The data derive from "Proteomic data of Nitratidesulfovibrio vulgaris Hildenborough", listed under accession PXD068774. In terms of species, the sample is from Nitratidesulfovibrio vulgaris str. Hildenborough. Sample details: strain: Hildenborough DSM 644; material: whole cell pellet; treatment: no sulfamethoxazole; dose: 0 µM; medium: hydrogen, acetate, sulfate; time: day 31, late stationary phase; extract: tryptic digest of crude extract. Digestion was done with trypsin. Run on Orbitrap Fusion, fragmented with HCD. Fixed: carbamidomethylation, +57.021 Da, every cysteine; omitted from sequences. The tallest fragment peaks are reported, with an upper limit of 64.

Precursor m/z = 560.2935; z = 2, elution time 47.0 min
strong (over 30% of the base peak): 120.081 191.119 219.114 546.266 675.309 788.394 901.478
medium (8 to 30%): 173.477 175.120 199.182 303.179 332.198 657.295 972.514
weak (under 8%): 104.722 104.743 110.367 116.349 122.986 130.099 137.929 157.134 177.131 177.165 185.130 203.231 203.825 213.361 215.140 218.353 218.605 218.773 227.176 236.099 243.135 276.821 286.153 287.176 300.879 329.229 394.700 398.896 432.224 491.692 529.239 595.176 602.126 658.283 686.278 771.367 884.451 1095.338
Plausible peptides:
1. FALIENEQR (99%)
Modified residues: none | Molecular formula: C49H78N14O16 | Calculated monoisotopic mass: 1118.5720 Da | Matched intensity: 92% | Bonds covered: 8 of 8 | Protein: Aminotransferase (DVU_0891, Q72DN8) | Taxon: Nitratidesulfovibrio vulgaris | Observed mass: 1118.572 Da | Residues whose order the peaks leave open: none
Interpreted peaks: 175.120 is y1, 303.179 is y2, 432.224 is y3, 546.266 is y4, 675.309 is y5, 788.394 is y6, 394.700 is y6^2, 901.478 is y7, 972.514 is y8, 219.114 is b2, 332.198 is b3, 286.153 is y2-NH3, 529.239 is y4-NH3, 657.295 is y5-H2O, 658.283 is y5-NH3, 771.367 is y6-NH3, 884.451 is y7-NH3, 191.119 is a2, 157.134 is int(AL-CO), 185.130 is int(AL), 199.182 is int(LI-CO), 215.140 is int(IE-CO), 227.176 is int(LI), 243.135 is int(IE), 120.081 is imm(F)